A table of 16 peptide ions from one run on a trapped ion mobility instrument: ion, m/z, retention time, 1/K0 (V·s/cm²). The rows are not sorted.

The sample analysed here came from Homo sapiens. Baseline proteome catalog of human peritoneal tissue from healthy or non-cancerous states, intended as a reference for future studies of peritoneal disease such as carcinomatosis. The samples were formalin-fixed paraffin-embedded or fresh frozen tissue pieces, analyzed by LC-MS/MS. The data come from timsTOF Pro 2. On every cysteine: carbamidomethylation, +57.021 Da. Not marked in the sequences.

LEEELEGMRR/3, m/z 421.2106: 19.5 min, 1/K0 0.750
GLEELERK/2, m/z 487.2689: 14.1 min, 1/K0 0.827
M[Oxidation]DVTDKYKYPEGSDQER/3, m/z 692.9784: 13.5 min, 1/K0 0.874
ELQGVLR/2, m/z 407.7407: 20.4 min, 1/K0 0.761
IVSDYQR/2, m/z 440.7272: 6.7 min, 1/K0 0.787
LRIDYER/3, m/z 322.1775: 16.3 min, 1/K0 0.706
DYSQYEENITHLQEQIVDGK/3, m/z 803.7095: 68.0 min, 1/K0 0.920
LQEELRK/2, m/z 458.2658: 5.1 min, 1/K0 0.801
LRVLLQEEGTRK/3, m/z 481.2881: 15.3 min, 1/K0 0.761
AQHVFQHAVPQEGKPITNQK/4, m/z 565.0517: 12.6 min, 1/K0 0.876
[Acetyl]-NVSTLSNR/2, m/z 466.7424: 5.3 min, 1/K0 0.801
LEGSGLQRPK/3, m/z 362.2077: 6.1 min, 1/K0 0.737
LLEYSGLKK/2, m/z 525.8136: 19.4 min, 1/K0 0.875
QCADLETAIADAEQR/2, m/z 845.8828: 54.2 min, 1/K0 1.064
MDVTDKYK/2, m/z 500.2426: 8.9 min, 1/K0 0.815
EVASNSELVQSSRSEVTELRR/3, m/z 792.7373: 31.5 min, 1/K0 1.001